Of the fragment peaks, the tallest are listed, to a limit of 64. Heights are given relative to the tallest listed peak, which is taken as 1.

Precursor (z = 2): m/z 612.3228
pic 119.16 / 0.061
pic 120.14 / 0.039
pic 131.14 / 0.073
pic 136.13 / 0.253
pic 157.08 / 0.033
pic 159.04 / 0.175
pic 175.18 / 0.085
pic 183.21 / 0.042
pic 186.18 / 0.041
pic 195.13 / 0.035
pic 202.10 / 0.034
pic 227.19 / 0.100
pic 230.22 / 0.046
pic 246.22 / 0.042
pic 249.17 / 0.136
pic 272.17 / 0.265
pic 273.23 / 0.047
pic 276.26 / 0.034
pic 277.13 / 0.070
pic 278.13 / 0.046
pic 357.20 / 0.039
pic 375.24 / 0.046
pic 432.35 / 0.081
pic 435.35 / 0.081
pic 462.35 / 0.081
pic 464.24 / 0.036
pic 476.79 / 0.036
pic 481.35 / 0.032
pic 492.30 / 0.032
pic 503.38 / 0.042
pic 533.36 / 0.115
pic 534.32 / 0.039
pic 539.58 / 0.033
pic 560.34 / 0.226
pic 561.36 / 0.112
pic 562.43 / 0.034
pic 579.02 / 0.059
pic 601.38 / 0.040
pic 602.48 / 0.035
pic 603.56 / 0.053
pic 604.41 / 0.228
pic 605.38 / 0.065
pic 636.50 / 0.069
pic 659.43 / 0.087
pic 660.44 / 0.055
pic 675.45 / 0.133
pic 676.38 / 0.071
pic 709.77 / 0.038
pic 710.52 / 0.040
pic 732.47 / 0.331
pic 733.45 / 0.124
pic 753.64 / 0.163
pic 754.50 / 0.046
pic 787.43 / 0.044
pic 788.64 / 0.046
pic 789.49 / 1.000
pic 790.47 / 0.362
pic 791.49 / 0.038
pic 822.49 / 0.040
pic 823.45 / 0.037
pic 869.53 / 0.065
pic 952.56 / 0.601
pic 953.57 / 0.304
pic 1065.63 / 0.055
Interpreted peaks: 175.18 y1 +R | 276.26 y2 +T | 375.24 y3 +V | 462.35 y4 +S | 533.36 y5 +A | 604.41 y6 +A | 675.45 y7 +A | 732.47 y8 +G | 789.49 y9 +G | 952.56 y10 +Y | 476.79 y10²⁺ | 1065.63 y11 +L | 159.04 b2 +SA | 272.17 b3 +L | 435.35 b4 +Y | 492.30 b5 +G | 157.08 y1-H2O | 357.20 y3-H2O | 131.14 a2 | 464.24 a5 | 136.13 imm(Y) | 534.32 y5 isotope | 605.38 y6 isotope | 676.38 y7 isotope | 733.45 y8 isotope | 790.47 y9 isotope | 953.57 y10 isotope
Candidate: SALYGGAAASVTR, 99%
Modifications: none; Elemental formula: C52H86N16O18; Monoisotopic mass: 1222.6306 Da; Precursor error: +0.4 ppm; Share of listed intensity explained: 68%; Cleavages seen: 11 of 12; Precursor neutral mass: 1222.631 Da

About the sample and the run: Digestion: trypsin. Fragment spectra were generated by HCD and measured on Orbitrap Fusion. MS2 resolution: low (0.5 m/z tolerance).